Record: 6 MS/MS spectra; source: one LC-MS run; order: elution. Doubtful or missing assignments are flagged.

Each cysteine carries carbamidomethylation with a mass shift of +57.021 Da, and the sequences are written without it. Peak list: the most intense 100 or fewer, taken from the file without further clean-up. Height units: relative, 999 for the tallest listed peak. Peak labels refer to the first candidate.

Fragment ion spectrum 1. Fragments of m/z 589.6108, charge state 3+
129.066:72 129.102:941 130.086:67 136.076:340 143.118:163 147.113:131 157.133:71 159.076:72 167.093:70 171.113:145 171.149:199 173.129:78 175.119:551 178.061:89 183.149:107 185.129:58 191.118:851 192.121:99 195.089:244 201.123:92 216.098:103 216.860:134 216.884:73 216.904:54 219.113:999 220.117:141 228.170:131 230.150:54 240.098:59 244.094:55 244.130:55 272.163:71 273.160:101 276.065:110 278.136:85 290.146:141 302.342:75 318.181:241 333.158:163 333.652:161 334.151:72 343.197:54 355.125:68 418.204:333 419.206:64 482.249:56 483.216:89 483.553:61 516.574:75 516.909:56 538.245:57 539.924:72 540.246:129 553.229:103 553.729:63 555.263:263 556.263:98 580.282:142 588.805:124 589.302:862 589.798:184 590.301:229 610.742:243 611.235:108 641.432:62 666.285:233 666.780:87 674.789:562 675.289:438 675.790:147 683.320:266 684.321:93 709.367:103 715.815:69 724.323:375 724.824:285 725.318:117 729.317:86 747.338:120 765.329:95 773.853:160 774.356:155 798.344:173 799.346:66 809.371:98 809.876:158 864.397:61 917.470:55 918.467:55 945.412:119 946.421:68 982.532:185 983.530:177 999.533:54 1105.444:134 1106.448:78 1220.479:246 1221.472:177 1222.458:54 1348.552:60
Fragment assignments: y1 +R at 175.119 | y2 +D at 290.146 | y3 +Q at 418.204 | y4 +H at 555.263 | y4^2 at 278.136 | y5 +Q at 683.320 | y6 +D at 798.344 | y7 +F at 945.412 | y8 +C at 1105.444 | y8^2 at 553.229 | y9 +D at 1220.479 | y9^2 at 610.742 | y10 +K at 1348.552 | y10^2 at 674.789 | y11^2 +V at 724.323 | y11^3 at 483.216 | y12^2 +V at 773.853 | y13^2 +A at 809.371 | b2 +FA at 219.113 | b3 +V at 318.181 | y4-17 at 538.245 | y5-17 at 666.285 | y5-18^2 at 333.158 | y5-17^2 at 333.652 | y11-17^2 at 715.815 | a2 at 191.118 | internal-AV-28 at 143.118 | internal-AV at 171.113 | internal-DQ-28 at 216.098 | internal-VK at 228.170 | internal-DQ at 244.094 | internal-KD at 244.130 | internal-DC at 276.065 | internal-VKD at 343.197 | a2 iso1 at 192.121 | b2 iso1 at 220.117 | y5-17^2 iso1 at 334.151 | y3 iso1 at 419.206 | y11^3 iso1 at 483.553 | y8^2 iso1 at 553.729 | y4 iso1 at 556.263 | y10^2 iso1 at 675.289 | y10^2 iso2 at 675.790 | y5 iso1 at 684.321 | y11^2 iso1 at 724.824 | y12^2 iso1 at 774.356 | y6 iso1 at 799.346 | y13^2 iso1 at 809.876 | y7 iso1 at 946.421 | y8 iso1 at 1106.448 | y9 iso1 at 1221.472
Match: FAVVKDCFDQHQDR with an M+2 precursor
P(correct): 0.99
Formula: C76H113N23O24S | Theoretical neutral mass: 1763.8050 Da | Bond coverage: 13 of 13 | Protein: Arginine deiminase (QR46_0147, A0A132P0G3) | Location: 265-278 | Species: Giardia duodenalis | Measured neutral mass: 1765.811 Da (M+2 peak)

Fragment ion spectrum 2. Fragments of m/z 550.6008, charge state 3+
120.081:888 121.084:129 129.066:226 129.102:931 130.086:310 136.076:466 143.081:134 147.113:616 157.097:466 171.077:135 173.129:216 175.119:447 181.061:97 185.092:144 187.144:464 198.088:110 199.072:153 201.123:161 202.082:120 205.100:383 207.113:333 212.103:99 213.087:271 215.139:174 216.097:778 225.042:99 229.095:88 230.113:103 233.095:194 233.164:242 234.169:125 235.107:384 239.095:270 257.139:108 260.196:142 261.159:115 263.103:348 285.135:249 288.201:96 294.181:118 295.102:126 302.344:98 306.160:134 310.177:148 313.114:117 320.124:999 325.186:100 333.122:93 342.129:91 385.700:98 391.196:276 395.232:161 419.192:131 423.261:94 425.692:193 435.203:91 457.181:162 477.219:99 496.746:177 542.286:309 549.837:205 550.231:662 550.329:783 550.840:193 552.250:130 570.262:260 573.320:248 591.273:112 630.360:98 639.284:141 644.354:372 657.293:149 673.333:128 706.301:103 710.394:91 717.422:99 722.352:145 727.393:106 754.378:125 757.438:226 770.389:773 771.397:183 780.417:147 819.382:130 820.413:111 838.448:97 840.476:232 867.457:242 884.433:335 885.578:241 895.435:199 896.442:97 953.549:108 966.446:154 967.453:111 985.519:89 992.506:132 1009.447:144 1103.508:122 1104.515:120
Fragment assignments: y1 +K at 147.113 | y2 +Y at 310.177 | y3 +L at 423.261 | y6 +EVE at 780.417 | y7 +D at 895.435 | y8 +P at 992.506 | y8^2 at 496.746 | b2 +HF at 285.135 | b4 +DG at 457.181 | b4^2 at 229.095 | b5 +L at 570.262 | b6 +S at 657.293 | y1-18 at 129.102 | y1-17 at 130.086 | b5-18 at 552.250 | b6-18 at 639.284 | a2 at 257.139 | internal-FDG at 320.124 | internal-PDE at 342.129 | immonium F at 120.081 | immonium Y at 136.076 | immonium F iso1 at 121.084 | y7 iso1 at 896.442
Match: HFDGLSPDEVELYK with an M+1 precursor
P(correct): 0.99
Formula: C75H109N17O25 | Theoretical neutral mass: 1647.7781 Da | Bond coverage: 9 of 13 | Measured neutral mass: 1648.781 Da (M+1 peak)

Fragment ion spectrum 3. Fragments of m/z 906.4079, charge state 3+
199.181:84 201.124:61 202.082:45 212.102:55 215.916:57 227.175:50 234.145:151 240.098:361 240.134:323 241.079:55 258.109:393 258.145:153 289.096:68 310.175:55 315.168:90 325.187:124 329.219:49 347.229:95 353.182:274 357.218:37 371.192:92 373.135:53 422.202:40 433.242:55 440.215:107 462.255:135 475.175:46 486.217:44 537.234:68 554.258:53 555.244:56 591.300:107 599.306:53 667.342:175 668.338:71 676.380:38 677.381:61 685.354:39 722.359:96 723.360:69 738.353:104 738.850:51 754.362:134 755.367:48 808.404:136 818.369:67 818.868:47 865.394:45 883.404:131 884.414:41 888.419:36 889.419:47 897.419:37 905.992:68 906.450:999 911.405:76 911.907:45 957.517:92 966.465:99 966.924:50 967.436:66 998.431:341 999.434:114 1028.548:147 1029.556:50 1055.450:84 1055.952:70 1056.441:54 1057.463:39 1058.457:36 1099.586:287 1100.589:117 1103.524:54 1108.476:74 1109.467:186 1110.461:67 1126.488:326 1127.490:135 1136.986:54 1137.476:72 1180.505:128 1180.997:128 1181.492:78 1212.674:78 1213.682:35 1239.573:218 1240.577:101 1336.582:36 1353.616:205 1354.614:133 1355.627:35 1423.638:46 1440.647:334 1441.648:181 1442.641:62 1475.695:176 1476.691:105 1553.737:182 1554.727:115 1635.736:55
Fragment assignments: y2 +YK at 310.175 | y6 at 808.404 | y8 +GT at 966.465 | y9 +H at 1103.524 | y13 at 1475.695 | y13^2 at 738.353 | y14 +C at 1635.736 | y14^2 at 818.369 | y15^2 +W at 911.405 | y17^2 +CQ at 1055.450 | y18^2 +Y at 1136.986 | y19^2 +S at 1180.505 | b3 +GSL at 258.145 | b4 +V at 357.218 | y16-17^2 at 966.924 | b3-18 at 240.134 | a4 at 329.219 | internal-CQW at 475.175 | y13^2 iso1 at 738.850 | y14^2 iso1 at 818.868 | y15^2 iso1 at 911.907 | y17^2 iso1 at 1055.952 | y19^2 iso1 at 1180.997 | y19^2 iso2 at 1181.492 | y13 iso1 at 1476.691
Match: GSLVSYCQWCPTSSHGTPQCLYK with an M+1 precursor
P(correct): 0.99
Formula: C117H174N32O37S3 | Theoretical neutral mass: 2715.1880 Da | Bond coverage: 11 of 22 | Measured neutral mass: 2716.202 Da (M+1 peak)

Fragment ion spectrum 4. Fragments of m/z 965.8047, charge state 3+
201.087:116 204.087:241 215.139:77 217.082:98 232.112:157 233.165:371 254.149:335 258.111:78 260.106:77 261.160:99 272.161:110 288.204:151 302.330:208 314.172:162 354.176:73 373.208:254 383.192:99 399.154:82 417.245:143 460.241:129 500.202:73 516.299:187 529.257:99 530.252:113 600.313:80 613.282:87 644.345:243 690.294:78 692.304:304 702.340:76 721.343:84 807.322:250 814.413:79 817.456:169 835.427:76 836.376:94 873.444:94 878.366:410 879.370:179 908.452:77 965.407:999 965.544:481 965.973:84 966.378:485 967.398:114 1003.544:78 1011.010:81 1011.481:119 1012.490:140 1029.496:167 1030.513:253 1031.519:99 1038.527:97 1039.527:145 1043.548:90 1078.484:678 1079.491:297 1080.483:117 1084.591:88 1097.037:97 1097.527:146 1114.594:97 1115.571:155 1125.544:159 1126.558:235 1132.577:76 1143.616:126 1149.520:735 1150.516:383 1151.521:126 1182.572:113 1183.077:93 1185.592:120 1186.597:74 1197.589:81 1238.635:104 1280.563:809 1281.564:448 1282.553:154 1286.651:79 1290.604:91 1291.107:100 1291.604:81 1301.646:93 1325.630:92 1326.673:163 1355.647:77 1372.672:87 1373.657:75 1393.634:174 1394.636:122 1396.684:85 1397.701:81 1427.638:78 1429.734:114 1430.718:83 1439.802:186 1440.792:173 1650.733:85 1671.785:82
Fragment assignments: y2 +LR at 288.204 | y3 +E at 417.245 | y5 +CD at 692.304 | y6 +D at 807.322 | y7 +A at 878.366 | y9 +LS at 1078.484 | y10 +A at 1149.520 | y11 +M at 1280.563 | y12 +I at 1393.634 | y14 +EQ at 1650.733 | y21^2 at 1182.572 | y23^2 +SE at 1290.604 | b3 +IAE at 314.172 | b5 +SE at 530.252 | b7 +TA at 702.340 | b11 at 1115.571 | b13 +KE at 1372.672 | b17^2 at 908.452 | b4-18 at 383.192 | b6-18 at 613.282 | b11-18 at 1097.527 | b13-17 at 1355.647 | internal-ALS-18 at 254.149 | internal-ALS at 272.161 | y7 iso1 at 879.370 | y9 iso1 at 1079.491 | y10 iso1 at 1150.516 | y10 iso2 at 1151.521 | y21^2 iso1 at 1183.077 | y11 iso1 at 1281.564 | y23^2 iso1 at 1291.107 | y23^2 iso2 at 1291.604 | y12 iso1 at 1394.636
Match: IAESETAGDKLKEQIMALSADCDELR with an M+2 precursor
P(correct): 0.90
Close rivals: IAESETAGDKLKEQ(+0.98)IMALSADCDELR with an M+1 precursor, probability 0.10
The extra dalton could be deamidation or an isotope peak.
Formula: C119H201N33O46S2 | Theoretical neutral mass: 2892.3845 Da | Bond coverage: 15 of 25 | Measured neutral mass: 2894.392 Da (M+2 peak)

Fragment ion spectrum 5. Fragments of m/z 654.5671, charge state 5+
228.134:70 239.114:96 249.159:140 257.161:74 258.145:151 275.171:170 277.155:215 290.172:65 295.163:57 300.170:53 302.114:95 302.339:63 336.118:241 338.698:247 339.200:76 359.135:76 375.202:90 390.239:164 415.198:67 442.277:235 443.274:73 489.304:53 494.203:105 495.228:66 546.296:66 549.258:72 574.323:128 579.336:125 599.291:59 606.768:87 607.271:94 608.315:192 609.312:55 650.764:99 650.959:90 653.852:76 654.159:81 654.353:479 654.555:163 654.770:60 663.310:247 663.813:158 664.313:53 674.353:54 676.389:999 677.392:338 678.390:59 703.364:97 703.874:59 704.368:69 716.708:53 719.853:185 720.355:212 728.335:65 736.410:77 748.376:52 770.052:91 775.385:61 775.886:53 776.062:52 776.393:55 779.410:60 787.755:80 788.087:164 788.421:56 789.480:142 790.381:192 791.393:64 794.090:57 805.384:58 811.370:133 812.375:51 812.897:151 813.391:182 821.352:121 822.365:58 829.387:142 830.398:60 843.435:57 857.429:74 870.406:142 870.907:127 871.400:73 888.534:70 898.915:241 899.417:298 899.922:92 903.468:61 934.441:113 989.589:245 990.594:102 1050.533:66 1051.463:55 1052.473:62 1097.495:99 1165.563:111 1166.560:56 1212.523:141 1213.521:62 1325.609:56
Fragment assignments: y4 at 442.277 | y5 +H at 579.336 | y5^2 at 290.172 | y6 +P at 676.389 | y6^2 at 338.698 | y7 +I at 789.480 | y8 +V at 888.534 | y9 +T at 989.589 | b2 +HT at 239.114 | b4 +QQ at 495.228 | b5 +I at 608.315 | b6 +K at 736.410 | b12^2 at 674.353 | b14^2 +SD at 775.385 | p-17^5 at 650.764 | internal-LNF at 375.202 | y6^2 iso1 at 339.200 | b5 iso1 at 609.312 | p-17^5 iso1 at 650.959 | y6 iso1 at 677.392 | y6 iso2 at 678.390 | b14^2 iso1 at 775.886 | b14^2 iso2 at 776.393 | y9 iso1 at 990.594
Match: HTQQIKPLSQADSDKILNFITVIPHGPIR with an M+2 precursor
P(correct): 0.85
Formula: C147H240N42O42 | Theoretical neutral mass: 3265.7935 Da | Bond coverage: 12 of 28 | Measured neutral mass: 3267.799 Da (M+2 peak)

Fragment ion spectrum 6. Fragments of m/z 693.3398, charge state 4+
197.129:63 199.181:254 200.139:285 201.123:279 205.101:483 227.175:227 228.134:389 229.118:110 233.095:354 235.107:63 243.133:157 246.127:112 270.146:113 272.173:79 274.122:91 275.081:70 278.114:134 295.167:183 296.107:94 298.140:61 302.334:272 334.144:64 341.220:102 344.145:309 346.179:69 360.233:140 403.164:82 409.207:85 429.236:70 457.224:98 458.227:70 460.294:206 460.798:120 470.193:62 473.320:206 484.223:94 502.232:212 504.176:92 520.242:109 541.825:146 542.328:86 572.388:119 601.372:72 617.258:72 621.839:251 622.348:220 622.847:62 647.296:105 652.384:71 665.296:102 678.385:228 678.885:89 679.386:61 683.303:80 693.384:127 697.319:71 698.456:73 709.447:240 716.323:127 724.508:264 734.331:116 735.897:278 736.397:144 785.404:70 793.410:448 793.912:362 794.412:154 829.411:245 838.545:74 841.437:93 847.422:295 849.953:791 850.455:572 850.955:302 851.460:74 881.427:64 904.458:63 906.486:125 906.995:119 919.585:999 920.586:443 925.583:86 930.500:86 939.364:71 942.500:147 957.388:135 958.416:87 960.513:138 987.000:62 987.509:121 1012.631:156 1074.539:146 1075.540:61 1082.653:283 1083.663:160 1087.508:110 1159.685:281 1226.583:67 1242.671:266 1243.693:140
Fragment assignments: y3 +GKR at 360.233 | y4 +I at 473.320 | y5 +V at 572.388 | y6 +H at 709.447 | y8 +PI at 919.585 | y8^2 at 460.294 | y9 +Y at 1082.653 | y9^2 at 541.825 | y10 +C at 1242.671 | y10^2 at 621.839 | y11^2 +I at 678.385 | y12^2 +D at 735.897 | y13^2 +D at 793.410 | y14^2 +L at 849.953 | y15^2 +I at 906.486 | b2 +TM at 233.095 | b3 +T at 334.144 | b5 +SV at 520.242 | b6 +Y at 683.303 | b8 +NC at 957.388 | y14-17^2 at 841.437 | b4-18 at 403.164 | b5-18 at 502.232 | b6-18 at 665.296 | b8-18 at 939.364 | a2 at 205.101 | internal-IL-28 at 199.181 | internal-LD-28 at 201.123 | internal-IL at 227.175 | internal-LD at 229.118 | internal-CI-28 at 246.127 | internal-CI at 274.122 | internal-NC at 275.081 | internal-YN at 278.114 | internal-LDD at 344.145 | internal-DDIC at 504.176 | y8^2 iso1 at 460.798 | y9^2 iso1 at 542.328 | y11^2 iso1 at 678.885 | y11^2 iso2 at 679.386 | y12^2 iso1 at 736.397 | y13^2 iso1 at 793.912 | y13^2 iso2 at 794.412 | y14^2 iso1 at 850.455 | y14^2 iso2 at 850.955 | y14^2 iso3 at 851.460 | y15^2 iso1 at 906.995 | y8 iso1 at 920.586 | y9 iso1 at 1083.663
Match: TMTSVYNCILDDICYPIHVIGKR with an M+2 precursor
P(correct): 0.70
Close rivals: TMTSVYN(+0.98)CILDDICYPIHVIGKR with an M+1 precursor, probability 0.20
The extra dalton could be deamidation or an isotope peak.
Measured neutral mass: 2769.330 Da (M+2 peak)

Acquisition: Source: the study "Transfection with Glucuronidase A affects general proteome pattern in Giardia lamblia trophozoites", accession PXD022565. The biological source of the sample is Giardia duodenalis assemblage B. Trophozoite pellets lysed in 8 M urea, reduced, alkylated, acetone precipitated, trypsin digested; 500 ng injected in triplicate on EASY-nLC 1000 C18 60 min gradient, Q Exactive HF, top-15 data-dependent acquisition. Experimental condition: strain: WBC6; material: trophozoites; genotype: wild type (untransfected); medium: modified TYI-S-33. Proteins were subjected to digestion with trypsin. For these measurements the instrument was Q Exactive HF and fragmentation was done by HCD.